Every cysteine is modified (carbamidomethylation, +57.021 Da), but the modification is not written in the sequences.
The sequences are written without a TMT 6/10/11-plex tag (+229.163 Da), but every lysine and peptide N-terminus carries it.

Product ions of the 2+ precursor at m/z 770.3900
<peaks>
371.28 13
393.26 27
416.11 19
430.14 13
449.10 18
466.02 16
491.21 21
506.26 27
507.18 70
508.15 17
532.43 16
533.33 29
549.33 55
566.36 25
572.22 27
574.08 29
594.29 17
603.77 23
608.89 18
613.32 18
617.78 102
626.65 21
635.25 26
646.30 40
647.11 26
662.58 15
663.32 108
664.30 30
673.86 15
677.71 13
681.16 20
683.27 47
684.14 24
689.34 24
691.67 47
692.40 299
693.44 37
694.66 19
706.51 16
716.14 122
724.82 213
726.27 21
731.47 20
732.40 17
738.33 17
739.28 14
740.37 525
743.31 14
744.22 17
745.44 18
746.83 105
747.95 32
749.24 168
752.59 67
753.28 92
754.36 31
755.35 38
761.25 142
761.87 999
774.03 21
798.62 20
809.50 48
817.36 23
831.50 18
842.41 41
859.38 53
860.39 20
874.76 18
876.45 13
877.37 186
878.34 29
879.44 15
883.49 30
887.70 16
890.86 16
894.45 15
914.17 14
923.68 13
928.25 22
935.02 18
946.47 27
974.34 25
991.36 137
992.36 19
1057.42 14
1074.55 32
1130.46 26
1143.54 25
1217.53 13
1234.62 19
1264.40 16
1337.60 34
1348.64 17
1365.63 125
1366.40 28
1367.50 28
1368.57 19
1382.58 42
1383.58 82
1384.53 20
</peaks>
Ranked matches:
  YRNPVSQCMR [secure]
Modifications: only the fixed ones
Chemical formula: C61[13C]4H107N20[15N]O18S2
Monoisotopic mass: 1538.7649 Da
Explained intensity: 22%
Bond coverage: 8 of 9
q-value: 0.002
Protein match: TAR DNA-binding protein 43 (TARDBP, Q13148)
Protein positions: 43-52
Protein's organism: Homo sapiens
Order taken from the database: P4-V5
Annotation: 877.37 (y7), 761.25 (p-H2O²⁺), 991.36 (y8), 1365.63 (b9), 663.32 (b3), 617.78 (b8²⁺), 549.33 (b2), 842.41 (b5-NH3), 646.30 (b3-NH3), 1337.60 (a9), 1074.55 (b7), 878.34 (y7 isotope), 393.26 (b1), 946.47 (b6), 635.25 (a3), 1130.46 (y9-NH3), 974.34 (y8-NH3), 681.16 (y5), 992.36 (y8 isotope)

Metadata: The sample under study is from Homo sapiens. Proteolytic enzyme: trypsin. Instrument: Orbitrap Fusion (fragmentation by CID). MS2 resolution: low (0.5 m/z tolerance).